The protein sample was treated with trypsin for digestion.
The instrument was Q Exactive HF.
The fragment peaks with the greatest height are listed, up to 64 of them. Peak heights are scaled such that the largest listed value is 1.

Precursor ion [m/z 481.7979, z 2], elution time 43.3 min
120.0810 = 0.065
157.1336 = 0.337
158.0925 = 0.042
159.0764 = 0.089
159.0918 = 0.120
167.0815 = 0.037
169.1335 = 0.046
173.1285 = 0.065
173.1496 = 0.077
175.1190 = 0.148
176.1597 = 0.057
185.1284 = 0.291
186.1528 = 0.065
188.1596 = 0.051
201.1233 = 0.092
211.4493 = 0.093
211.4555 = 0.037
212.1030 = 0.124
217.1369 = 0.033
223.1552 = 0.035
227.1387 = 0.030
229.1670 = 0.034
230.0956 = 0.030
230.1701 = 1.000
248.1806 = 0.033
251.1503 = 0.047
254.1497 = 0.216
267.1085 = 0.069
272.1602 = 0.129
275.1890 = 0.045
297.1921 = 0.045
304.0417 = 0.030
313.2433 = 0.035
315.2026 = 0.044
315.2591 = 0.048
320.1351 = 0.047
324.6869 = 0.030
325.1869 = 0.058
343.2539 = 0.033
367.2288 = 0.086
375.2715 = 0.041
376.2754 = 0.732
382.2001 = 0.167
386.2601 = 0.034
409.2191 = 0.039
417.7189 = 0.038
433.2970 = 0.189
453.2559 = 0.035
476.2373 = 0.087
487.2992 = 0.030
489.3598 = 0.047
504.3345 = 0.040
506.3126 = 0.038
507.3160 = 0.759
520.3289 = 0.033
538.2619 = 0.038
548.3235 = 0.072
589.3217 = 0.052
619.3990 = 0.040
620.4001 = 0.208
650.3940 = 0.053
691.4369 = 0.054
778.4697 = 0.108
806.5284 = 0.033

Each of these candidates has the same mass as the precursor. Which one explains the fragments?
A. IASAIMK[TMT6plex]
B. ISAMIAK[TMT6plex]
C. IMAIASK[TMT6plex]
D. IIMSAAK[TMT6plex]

It is A, IASAIMK[TMT6plex].

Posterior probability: 98%
Fragment matches: a2 = 157.13, int AS = 159.08, b2 = 185.13, cleaved tag = 230.17, b3-H2O = 254.15, b3 = 272.16, b4-H2O = 325.19, y1 = 376.28, y2 = 507.32, y3 = 620.40, y4 = 691.44, y5 = 778.47